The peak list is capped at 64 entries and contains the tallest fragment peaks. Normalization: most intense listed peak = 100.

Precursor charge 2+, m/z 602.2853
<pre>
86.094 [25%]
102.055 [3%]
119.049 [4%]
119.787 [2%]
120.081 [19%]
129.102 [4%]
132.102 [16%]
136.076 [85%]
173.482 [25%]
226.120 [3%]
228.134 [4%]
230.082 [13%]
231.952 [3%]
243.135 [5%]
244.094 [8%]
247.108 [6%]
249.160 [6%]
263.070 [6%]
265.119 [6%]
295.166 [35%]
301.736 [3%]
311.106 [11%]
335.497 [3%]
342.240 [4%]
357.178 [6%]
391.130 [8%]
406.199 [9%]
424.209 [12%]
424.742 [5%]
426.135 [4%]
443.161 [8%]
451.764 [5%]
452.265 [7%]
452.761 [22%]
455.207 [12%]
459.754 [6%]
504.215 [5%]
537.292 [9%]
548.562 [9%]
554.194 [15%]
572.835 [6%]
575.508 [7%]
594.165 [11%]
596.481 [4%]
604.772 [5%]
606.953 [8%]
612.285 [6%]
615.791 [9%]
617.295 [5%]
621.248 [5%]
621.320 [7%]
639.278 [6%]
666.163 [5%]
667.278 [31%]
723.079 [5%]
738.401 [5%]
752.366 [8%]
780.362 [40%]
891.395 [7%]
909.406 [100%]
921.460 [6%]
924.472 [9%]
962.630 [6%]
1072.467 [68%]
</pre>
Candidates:
#1 YM(ox)DQIIEYL, 99%
Calculated monoisotopic mass: 1202.5529 Da | Mass error: +2.6 ppm | Intensity explained: 62% | Bond coverage: 7 of 8 | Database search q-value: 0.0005 | Protein: Protein patched homolog 1 (PTCH1, Q13635) | Position in protein: 215-223 | Residues whose order the peaks leave open: Y1-M2
Assignments:
132.102: y1
295.166: y2
424.209: y3
537.292: y4
311.106: b2
426.135: b3
554.194: b4
667.278: b5
780.362: b6
909.406: b7
1072.467: b8
406.199: y3-H2O
247.108: b2-CH4SO
891.395: b7-H2O
639.278: a5
752.366: a6
243.135: int. IE
244.094: int. DQ
263.070: int. M(ox)D
357.178: int. DQI
391.130: int. M(ox)DQ
504.215: int. M(ox)DQI
102.055: imm(E)
136.076: imm(Y)

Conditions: Organism(s): Homo sapiens. Recorded for this sample: run type: fraction series; strain: SK-N-MC expressing HLA-A*02:01; material: cells; health: Ewing sarcoma; treatment: untreated; extract: HLA class I peptides (bb7.2 immunoprecipitation); fraction: 9. Peptides analyzed as is, no protease digest. These spectra were measured on Orbitrap Fusion.